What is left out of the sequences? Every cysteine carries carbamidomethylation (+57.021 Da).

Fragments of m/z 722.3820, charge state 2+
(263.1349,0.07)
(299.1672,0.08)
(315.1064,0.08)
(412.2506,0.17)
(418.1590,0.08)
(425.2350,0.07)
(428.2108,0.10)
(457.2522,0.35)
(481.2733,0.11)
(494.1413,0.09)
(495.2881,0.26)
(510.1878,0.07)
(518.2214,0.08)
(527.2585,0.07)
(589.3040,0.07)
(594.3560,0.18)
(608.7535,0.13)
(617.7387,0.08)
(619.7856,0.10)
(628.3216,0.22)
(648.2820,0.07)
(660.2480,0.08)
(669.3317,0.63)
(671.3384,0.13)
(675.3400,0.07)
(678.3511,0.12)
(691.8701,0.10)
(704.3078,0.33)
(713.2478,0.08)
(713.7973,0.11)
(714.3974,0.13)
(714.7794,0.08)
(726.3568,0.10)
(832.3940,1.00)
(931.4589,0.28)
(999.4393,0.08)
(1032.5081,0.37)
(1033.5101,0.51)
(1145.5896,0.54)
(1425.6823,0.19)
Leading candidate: AVQLTVYPDANPR - 99%
PTMs: none; Molecular formula: C64H102N18O20; Calculated mass: 1442.7518 Da; Intensity explained: 56%; Backbone bonds with an ion: 6 of 12; Order taken from the database: A1-Q3, P8-D9, A10-R13
Ions assigned:
b3: 299.1672
b4: 412.2506
y4: 457.2522
b5-H2O: 495.2881
b6-H2O: 594.3560
y11-H2O++: 628.3216
y6: 669.3317
y12-NH3++: 678.3511
y7: 832.3940
y8: 931.4589
y9: 1032.5081
y10: 1145.5896

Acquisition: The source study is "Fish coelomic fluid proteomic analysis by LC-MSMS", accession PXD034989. Proteolytic enzyme: trypsin. MS instrument: timsTOF Pro.